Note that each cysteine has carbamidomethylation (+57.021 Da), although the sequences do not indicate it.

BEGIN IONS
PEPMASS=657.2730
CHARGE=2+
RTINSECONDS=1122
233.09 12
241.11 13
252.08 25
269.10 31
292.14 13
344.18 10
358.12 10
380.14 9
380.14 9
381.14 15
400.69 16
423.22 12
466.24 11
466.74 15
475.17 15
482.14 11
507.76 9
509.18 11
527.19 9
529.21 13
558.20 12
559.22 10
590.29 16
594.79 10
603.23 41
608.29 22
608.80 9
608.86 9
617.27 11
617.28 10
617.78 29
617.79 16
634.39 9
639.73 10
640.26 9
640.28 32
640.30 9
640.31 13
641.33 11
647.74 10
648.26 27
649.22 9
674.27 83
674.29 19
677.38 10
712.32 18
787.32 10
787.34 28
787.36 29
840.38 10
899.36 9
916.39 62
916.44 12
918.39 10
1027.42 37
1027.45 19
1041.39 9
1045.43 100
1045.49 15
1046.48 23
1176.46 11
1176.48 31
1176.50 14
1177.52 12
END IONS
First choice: HMEELAQGY[Phospho]R
ID confidence: confident, 99%
Mods: phosphorylation on Y9; Formula: C52H81N16O20PS; Monoisotopic mass: 1312.5271 Da; Explained intensity: 48%; Bonds covered: 7 of 9; Measured neutral mass: 1312.531 Da
Identified fragments: 241.11: a2+; 269.10: b2+; 380.14: b3-H2O+; 475.17: y3+; 509.18: b4-H2O+; 527.19: b4+; 603.23: y4+; 608.29: prec-H3PO4++; 640.28: b5+; 648.26: prec-H2O++; 674.27: y5+; 787.34: y6+; 899.36: y7-NH3+; 916.39: y7+; 1027.42: y8-H2O+; 1045.43: y8+; 1176.48: y9+

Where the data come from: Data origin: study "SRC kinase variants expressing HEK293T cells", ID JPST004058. The sample was prepared from Homo sapiens. Sample conditions: strain: HEK293T; material: cell lysate; extract: TiO2 phosphopeptide enrichment. Digest: trypsin.